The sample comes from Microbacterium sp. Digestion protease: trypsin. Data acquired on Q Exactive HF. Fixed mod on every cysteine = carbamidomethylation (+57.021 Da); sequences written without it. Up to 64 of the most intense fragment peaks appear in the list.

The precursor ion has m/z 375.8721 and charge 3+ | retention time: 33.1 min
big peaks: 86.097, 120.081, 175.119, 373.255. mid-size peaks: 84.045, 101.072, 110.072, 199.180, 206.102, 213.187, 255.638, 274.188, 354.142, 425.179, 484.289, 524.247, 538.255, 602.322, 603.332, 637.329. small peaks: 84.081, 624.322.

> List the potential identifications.
DTHALSQVVR
Posterior probability: 0.99

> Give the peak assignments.
84.045  immonium Q-NH3
86.097  immonium L/I
101.072  immonium Q
110.072  immonium H
175.119  y1
274.188  y2
354.142  b3
373.255  y3
425.179  b4
484.289  y4-NH3